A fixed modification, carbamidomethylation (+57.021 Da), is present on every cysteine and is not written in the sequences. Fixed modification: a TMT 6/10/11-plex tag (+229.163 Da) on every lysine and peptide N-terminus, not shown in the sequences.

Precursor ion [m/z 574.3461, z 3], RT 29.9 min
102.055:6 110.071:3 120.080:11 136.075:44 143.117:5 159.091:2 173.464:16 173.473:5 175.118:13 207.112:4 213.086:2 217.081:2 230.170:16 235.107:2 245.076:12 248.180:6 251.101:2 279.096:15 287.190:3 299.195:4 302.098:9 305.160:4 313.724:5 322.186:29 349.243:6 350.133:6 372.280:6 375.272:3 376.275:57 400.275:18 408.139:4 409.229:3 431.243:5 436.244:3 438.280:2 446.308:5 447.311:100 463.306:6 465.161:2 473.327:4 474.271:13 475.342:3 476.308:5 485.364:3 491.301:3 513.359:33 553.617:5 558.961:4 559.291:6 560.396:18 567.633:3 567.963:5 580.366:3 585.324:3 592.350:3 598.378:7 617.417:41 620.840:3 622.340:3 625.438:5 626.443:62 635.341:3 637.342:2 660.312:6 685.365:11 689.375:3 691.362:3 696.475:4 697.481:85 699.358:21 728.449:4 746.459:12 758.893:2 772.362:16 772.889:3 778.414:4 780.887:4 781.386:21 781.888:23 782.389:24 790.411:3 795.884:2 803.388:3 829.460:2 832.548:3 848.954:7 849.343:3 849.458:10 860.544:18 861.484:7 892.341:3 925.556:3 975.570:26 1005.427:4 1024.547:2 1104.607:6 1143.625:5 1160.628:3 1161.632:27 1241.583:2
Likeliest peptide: GLILAYDEGLAK (confident, 99%)
PTMs: only the fixed ones | Molecular formula: C74[13C]8H135N15[15N]2O22 | Mass error: -0.7 ppm | Bonds covered: 11 of 11 | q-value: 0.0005 | Protein match: Ubiquinol-cytochrome c chaperone domain-containing protein (CTHT_0025120, G0S5Q7) | Residues: 222-233 | Precursor neutral mass: 1720.016 Da | Residues the ladder does not order: none
Matched peaks:
| m/z | ion |
|---|---|
| 102.06 | immonium E |
| 136.08 | immonium Y |
| 207.11 | int(AY-CO) |
| 217.08 | int(DE-CO) |
| 230.17 | tag ion |
| 235.11 | int(AY) |
| 245.08 | int(DE) |
| 251.10 | int(YD-CO) |
| 279.10 | int(YD) |
| 287.19 | b1 |
| 302.10 | int(DEG) |
| 350.13 | int(AYD) |
| 372.28 | a2 |
| 376.28 | y1 |
| 400.28 | b2 |
| 408.14 | int(YDE) |
| 431.24 | y6(2+) |
| 447.31 | y2 |
| 465.16 | int(YDEG) |
| 485.36 | a3 |
| 513.36 | b3 |
| 560.40 | y3 |
| 617.42 | y4 |
| 626.44 | b4 |
| 697.48 | b5 |
| 728.45 | y5-H2O |
| 746.46 | y5 |
| 832.55 | a6 |
| 860.54 | b6 |
| 861.48 | y6 |
| 975.57 | b7 |
| 1024.55 | y7 |
| 1104.61 | b8 |
| 1143.63 | b9-H2O |
| 1161.63 | b9 |

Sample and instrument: The material is from Thermochaetoides thermophila. Experimental condition: strain: CGMCC 3.17990; material: mycelium; medium: CCM medium; time: 3 days growth; temperature: 30, 50 and 55 °C mixed in one TMT set; fraction: 5. Proteins were digested with trypsin. Spectra were recorded on Q Exactive Plus using HCD fragmentation.